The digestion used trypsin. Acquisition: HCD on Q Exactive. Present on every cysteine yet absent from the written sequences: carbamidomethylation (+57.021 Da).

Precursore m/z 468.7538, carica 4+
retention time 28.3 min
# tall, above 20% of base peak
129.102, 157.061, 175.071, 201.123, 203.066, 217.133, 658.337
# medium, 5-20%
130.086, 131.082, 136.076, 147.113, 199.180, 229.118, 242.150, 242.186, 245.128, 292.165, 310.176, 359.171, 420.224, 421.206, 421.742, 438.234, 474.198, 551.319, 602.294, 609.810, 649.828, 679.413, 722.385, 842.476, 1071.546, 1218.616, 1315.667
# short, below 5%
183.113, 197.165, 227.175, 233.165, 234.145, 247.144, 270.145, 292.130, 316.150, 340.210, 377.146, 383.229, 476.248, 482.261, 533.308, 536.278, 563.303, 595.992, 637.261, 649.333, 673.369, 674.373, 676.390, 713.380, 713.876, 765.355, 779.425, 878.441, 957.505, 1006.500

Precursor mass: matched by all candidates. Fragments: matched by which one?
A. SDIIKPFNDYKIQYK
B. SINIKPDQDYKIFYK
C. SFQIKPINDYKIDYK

Pick A, SDIIKPFNDYKIQYK.

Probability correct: 99%
Assignments: y(1) (147.113), y(2) (310.176), y(3) (438.234), y(4) (551.319), y(5) (679.413), y(5)²⁺ (340.210), y(6) (842.476), y(6)²⁺ (421.742), y(7) (957.505), y(8) (1071.546), y(8)²⁺ (536.278), y(9) (1218.616), y(9)²⁺ (609.810), y(10) (1315.667), y(10)²⁺ (658.337), y(11)²⁺ (722.385), b(2) (203.066), b(3) (316.150), y(1)-H2O (129.102), y(1)-NH3 (130.086), y(2)-H2O (292.165), y(3)-H2O (420.224), y(3)-NH3 (421.206), y(4)-H2O (533.308), y(10)-H2O²⁺ (649.333), y(10)-NH3²⁺ (649.828), y(11)-H2O²⁺ (713.380), y(11)-NH3²⁺ (713.876), a(2) (175.071), int(II-CO) (199.180), int(DI-CO) (201.123), int(PF-CO) (217.133), int(II) (227.175), int(DI) (229.118), int(IQ) (242.150), int(IK) (242.186), int(PF) (245.128), int(QY) (292.130), int(PFN) (359.171), int(FND) (377.146), int(PFND) (474.198), int(PFNDY) (637.261), int(PFNDYK) (765.355), immonium Y (136.076)